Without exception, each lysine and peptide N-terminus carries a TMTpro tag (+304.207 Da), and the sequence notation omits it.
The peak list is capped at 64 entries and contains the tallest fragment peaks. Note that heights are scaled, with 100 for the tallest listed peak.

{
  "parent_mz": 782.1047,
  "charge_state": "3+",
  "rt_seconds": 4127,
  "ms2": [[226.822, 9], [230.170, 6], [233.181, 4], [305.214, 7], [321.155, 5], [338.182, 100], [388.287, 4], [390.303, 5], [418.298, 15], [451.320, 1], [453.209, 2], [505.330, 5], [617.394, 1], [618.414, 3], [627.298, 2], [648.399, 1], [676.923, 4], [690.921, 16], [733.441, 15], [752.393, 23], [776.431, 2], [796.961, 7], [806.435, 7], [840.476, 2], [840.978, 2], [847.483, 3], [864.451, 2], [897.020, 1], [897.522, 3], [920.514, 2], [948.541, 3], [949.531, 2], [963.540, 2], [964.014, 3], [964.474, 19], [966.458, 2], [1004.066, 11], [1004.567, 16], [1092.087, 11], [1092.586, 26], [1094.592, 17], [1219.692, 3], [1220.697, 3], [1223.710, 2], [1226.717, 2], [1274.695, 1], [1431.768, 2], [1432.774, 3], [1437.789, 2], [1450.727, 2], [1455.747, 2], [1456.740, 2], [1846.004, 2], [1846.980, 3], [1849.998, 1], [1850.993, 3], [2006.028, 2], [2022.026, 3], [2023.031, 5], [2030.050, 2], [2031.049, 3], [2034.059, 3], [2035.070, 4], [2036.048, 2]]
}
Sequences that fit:
1) LSLDNTKPDSIVDYR [99%]
Formula: C91[13C]14H172N22[15N]4O33 | Monoisotopic mass: 2343.2931 Da | Error: -0.4 ppm | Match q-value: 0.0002 | From protein: TIGR03545 family protein (Bd2946, Q6MJ40) | Order not shown by the fragments: T6-K7, P8-D9, Y14-R15
Interpreted peaks: 338.18 is y_2; 752.39 is y_6; 964.47 is y_8; 1004.57 is b_13^2+ M+1; 690.92 is b_7^2+; 733.44 is b_4; 418.30 is b_1; 1004.07 is b_13^2+; 305.21 is intact tag; 796.96 is b_9^2+; 806.44 is y_11^2+; 505.33 is b_2; 321.16 is y_2-17; 390.30 is a_1; 618.41 is b_3; 964.01 is y_14^2+; 847.48 is b_5; 897.52 is b_11^2+ M+1; 840.98 is b_10^2+ M+1; 776.43 is prec-17^3+; 840.48 is b_10^2+; 453.21 is y_3; 627.30 is internal-PDSIVD; 897.02 is b_11^2+; 648.40 is internal-NTK

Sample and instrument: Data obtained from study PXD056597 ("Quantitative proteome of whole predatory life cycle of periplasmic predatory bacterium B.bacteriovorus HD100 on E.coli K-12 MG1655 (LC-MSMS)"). The sample under study is from Bdellovibrio bacteriovorus HD100. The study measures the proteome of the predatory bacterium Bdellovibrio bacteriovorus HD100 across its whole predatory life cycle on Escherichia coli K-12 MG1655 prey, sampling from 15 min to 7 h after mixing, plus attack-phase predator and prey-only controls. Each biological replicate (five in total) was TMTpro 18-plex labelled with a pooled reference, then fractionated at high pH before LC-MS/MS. Experimental condition: strain: HD100 and K-12 MG1655; material: cell pellet; genotype: wild type; medium: Ca/HEPES buffer. The digesting enzyme was trypsin. Instrument | Orbitrap Fusion Lumos.